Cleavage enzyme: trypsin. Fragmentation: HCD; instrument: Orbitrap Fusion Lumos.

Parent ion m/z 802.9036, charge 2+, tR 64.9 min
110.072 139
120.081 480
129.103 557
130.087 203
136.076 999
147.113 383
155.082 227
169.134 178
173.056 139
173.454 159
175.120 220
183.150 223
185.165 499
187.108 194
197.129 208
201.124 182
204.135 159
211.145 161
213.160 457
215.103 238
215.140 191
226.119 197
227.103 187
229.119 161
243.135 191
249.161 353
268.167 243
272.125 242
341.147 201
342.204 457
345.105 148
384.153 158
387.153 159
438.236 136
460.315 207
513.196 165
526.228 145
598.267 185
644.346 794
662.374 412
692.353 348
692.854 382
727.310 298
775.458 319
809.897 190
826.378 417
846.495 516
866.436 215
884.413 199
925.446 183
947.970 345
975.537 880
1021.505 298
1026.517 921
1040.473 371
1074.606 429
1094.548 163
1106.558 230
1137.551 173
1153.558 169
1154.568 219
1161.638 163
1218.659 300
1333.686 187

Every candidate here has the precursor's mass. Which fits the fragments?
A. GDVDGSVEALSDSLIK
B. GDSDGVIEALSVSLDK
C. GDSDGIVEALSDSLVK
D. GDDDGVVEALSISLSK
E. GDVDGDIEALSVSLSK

A = GDVDGSVEALSDSLIK.

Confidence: 99%
Annotated peaks: 129.103 = y1-H2O, 130.087 = y1-NH3, 147.113 = y1, 173.056 = b2, 272.125 = b3, 387.153 = b4, 460.315 = y4, 513.196 = b6-H2O, 662.374 = y6, 775.458 = y7, 846.495 = y8, 975.537 = y9, 1074.606 = y10, 1161.638 = y11, 1218.659 = y12, 1333.686 = y13